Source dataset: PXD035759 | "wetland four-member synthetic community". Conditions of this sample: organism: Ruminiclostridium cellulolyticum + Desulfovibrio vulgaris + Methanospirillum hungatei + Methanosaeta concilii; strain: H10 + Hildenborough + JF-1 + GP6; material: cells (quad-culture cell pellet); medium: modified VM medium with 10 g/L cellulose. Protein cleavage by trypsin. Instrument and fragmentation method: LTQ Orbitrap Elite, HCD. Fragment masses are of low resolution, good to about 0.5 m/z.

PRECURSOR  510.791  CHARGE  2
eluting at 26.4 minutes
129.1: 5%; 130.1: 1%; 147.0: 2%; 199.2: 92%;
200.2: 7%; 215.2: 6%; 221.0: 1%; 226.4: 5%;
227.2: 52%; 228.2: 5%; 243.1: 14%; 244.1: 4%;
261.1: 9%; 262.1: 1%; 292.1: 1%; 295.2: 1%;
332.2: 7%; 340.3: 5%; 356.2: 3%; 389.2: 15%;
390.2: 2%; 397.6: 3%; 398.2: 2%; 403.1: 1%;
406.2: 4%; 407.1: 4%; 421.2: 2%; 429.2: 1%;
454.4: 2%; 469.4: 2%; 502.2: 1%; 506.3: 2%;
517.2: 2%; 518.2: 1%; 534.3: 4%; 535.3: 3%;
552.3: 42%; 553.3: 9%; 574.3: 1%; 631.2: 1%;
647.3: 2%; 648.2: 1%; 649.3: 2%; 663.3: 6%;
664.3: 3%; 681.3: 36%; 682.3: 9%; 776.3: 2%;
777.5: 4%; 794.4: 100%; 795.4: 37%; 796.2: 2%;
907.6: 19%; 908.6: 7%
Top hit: LLLEYGANK (confidence 0.99)
PTMs: none; Formula: C47H77N11O14; Calculated monoisotopic mass: 1019.5651 Da; Explained intensity: 87%; Cleavages seen: 8 of 8; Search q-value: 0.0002; Protein match: Ankyrin (Ccel_1493, B8I220); Protein's organism: Ruminiclostridium cellulolyticum; Order not fixed by the main ion series: none
Fragment annotation: {"y1": 147.0, "y2": 261.1, "y3": 332.2, "y4": 389.2, "y5": 552.3, "y6": 681.3, "y7": 794.4, "y7^2": 397.6, "y8": 907.6, "y8^2": 454.4, "b2": 227.2, "b3": 340.3, "y1-18": 129.1, "y2-18": 243.1, "y5-18": 534.3, "y6-18": 663.3, "y7-17": 777.5, "a2": 199.2, "y4 13C": 390.2, "y5 13C": 553.3, "y6 13C": 682.3, "y7 13C": 795.4, "y8 13C": 908.6}